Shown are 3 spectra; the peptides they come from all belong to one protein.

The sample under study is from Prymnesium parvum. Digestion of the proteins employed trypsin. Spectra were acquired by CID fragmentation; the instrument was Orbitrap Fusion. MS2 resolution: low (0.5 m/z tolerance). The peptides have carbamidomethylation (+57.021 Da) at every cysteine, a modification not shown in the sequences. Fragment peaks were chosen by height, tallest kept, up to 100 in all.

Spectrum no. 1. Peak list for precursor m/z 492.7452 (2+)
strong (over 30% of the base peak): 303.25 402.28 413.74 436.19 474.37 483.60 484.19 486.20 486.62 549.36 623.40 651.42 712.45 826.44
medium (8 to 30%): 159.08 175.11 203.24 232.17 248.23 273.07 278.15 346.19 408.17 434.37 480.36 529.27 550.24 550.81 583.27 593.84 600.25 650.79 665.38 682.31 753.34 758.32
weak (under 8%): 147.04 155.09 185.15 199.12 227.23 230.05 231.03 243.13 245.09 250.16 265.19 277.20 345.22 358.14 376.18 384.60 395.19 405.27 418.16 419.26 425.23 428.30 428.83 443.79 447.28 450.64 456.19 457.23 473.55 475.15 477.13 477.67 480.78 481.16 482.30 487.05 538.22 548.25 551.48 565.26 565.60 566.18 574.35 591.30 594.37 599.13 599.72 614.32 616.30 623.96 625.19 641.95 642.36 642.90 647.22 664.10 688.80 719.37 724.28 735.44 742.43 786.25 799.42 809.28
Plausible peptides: {"SANYFVAGR": "99%"}
Fragment matches: 159.08 -> b2, 175.11 -> y1, 232.17 -> y2, 245.09 -> a3, 273.07 -> b3, 303.25 -> y3, 402.28 -> y4, 408.17 -> a4, 413.74 -> y7^2, 418.16 -> b4-H2O, 436.19 -> b4, 483.60 -> p-H2O^2, 549.36 -> y5, 550.24 -> y5 13C, 565.26 -> b5-H2O, 583.27 -> b5, 665.38 -> b6-NH3, 682.31 -> b6, 712.45 -> y6, 735.44 -> b7-H2O, 753.34 -> b7, 826.44 -> y7

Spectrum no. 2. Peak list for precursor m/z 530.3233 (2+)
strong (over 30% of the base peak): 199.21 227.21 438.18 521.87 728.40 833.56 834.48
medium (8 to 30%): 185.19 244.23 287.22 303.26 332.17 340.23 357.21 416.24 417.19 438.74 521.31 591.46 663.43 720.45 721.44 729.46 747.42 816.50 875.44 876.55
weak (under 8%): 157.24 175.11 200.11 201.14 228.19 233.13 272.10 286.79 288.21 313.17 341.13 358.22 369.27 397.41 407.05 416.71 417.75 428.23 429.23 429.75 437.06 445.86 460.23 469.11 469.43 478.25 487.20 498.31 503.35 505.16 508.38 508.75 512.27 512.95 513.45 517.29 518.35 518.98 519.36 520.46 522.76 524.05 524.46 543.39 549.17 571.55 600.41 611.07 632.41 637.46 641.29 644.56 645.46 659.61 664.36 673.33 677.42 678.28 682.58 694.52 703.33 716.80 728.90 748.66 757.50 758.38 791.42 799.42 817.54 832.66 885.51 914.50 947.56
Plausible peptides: {"LILEYALPK": "99%"}
Fragment matches: 199.21 -> a2, 227.21 -> b2, 244.23 -> y2, 340.23 -> b3 or y3-NH3, 357.21 -> y3, 469.43 -> b4, 521.31 -> p-H2O^2, 591.46 -> y5, 632.41 -> b5, 720.45 -> y6, 721.44 -> y6 13C, 816.50 -> b7, 817.54 -> b7 13C, 833.56 -> y7, 834.48 -> y7 13C

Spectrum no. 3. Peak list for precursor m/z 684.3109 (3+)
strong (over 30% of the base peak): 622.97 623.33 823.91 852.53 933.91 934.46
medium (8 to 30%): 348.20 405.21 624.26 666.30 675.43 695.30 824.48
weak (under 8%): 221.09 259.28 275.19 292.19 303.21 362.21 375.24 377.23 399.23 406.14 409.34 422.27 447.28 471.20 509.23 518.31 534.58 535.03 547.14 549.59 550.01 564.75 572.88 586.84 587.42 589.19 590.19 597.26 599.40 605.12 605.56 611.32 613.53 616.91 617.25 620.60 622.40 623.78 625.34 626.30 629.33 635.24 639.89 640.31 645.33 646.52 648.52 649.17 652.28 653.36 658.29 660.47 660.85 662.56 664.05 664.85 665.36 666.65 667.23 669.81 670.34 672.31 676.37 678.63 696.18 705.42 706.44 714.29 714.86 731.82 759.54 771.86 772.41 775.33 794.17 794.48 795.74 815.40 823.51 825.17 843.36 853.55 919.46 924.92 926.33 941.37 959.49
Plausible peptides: {"ALYGPSSPHAEFVADSCSR": "99%"}
Fragment matches: 348.20 -> b3, 405.21 -> b4, 406.14 -> b4 13C, 422.27 -> y3, 509.23 -> y4, 622.97 -> y17^3, 624.26 -> y5, 625.34 -> y5 13C, 629.33 -> b12^2, 658.29 -> b7-H2O, 695.30 -> y6, 696.18 -> y6 13C, 731.82 -> y13^2, 771.86 -> b15^2, 775.33 -> y14^2, 794.48 -> y7, 823.91 -> y15^2, 852.53 -> y16^2, 933.91 -> y17^2, 941.37 -> y8

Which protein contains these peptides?
Solute carrier family 5 member 8 (AB1Y20_003978, A0AB34J891).

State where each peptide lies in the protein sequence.
SANYFVAGR (250-258), ALYGPSSPHAEFVADSCSR (516-534), LILEYALPK (722-730).

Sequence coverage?
37 of its 848 residues (4%).